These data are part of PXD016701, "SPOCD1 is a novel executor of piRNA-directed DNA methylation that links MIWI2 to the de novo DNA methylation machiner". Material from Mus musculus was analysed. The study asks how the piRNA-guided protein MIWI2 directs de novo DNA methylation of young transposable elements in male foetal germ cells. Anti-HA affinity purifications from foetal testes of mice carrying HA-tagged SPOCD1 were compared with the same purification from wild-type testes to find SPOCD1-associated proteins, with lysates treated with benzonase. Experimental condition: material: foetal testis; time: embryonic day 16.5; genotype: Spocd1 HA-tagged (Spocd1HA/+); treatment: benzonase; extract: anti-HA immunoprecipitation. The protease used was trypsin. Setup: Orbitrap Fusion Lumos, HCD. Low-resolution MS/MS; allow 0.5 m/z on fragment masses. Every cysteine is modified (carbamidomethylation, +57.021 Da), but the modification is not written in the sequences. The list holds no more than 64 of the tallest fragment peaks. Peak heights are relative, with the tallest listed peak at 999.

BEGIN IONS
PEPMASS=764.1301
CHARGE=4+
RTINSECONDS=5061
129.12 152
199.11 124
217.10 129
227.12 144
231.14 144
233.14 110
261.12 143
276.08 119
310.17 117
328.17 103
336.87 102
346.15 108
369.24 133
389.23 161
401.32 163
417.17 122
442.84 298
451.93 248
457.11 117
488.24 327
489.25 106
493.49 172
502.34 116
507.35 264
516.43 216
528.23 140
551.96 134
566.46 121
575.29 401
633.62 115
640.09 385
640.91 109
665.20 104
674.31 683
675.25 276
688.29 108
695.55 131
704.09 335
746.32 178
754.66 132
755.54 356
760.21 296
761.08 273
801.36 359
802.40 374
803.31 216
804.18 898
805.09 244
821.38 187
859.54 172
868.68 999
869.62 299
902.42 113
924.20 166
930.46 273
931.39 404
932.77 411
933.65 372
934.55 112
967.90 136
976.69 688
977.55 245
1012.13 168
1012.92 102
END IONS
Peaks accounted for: [(674.31, "y6"), (802.40, "y7 +K"), (931.39, "y8 +E"), (566.46, "y10(2+) +SL"), (640.09, "y11(2+) +F"), (704.09, "y12(2+) +Q"), (804.18, "y14(2+) +SL"), (868.68, "y15(2+) +E"), (932.77, "y16(2+) +E"), (976.69, "y17(2+) +S"), (1012.13, "y18(2+) +A"), (276.08, "b2 +M(ox)K"), (389.23, "b3 +L"), (488.24, "b4 +V"), (575.29, "b5 +S"), (336.87, "b6(2+) +P"), (801.36, "b7 +E"), (401.32, "b7(2+)"), (902.42, "b8 +T"), (451.93, "b8(2+)"), (516.43, "b9(2+) +E"), (551.96, "b10(2+) +A"), (489.25, "b4+i"), (675.25, "y6+i"), (803.31, "y7+i")]
Peptide matches:
1) M(ox)KLVSPETEASEESLQFSLEKPTTAER (99%)
Molecular formula: C130H213N33O49S; Error: +0.1 ppm; Explained intensity: 55%; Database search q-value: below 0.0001; Stretches of unproven order: M1-K2, S14-L15, S18-L19, P22-R27